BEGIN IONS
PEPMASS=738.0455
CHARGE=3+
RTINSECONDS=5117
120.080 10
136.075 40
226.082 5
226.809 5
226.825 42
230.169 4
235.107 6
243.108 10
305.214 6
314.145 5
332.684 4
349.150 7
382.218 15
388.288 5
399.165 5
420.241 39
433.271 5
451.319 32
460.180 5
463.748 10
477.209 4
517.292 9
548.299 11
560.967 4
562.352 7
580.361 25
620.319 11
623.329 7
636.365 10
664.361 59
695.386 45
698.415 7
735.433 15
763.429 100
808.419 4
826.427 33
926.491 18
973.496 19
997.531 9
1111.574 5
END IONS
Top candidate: (tmtpro)-DPFVYANQFMDEK(tmtpro)
Estimated confidence: confident
PTMs: a TMTpro tag on the N-terminus and a TMTpro tag on K13; Calculated mass: 2211.1167 Da; Protein's organism: Bdellovibrio bacteriovorus
Assigned peaks:
| m/z | ion |
|---|---|
| 120.080 | imm. F |
| 136.075 | imm. Y |
| 235.107 | int. YA |
| 243.108 | int. NQ |
| 305.214 | intact tag |
| 314.145 | int. ANQ |
| 349.150 | int. YAN |
| 420.241 | b1 |
| 451.319 | y1 |
| 477.209 | int. YANQ |
| 517.292 | b2 |
| 562.352 | y2-H2O |
| 580.361 | y2 |
| 636.365 | a3 |
| 664.361 | b3 |
| 695.386 | y3 |
| 735.433 | a4 |
| 763.429 | b4 |
| 808.419 | y4-H2O |
| 826.427 | y4 |
| 926.491 | b5 |
| 973.496 | y5 |
| 997.531 | b6 |
| 1111.574 | b7 |

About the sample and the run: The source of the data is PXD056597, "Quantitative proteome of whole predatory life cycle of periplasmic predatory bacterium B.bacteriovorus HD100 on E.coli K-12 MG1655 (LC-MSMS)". Source organism: Bdellovibrio bacteriovorus HD100. The sample: strain: HD100 and K-12 MG1655; material: cell pellet; genotype: wild type; medium: Ca/HEPES buffer. Digestion protease: trypsin. MS instrument: Orbitrap Fusion Lumos.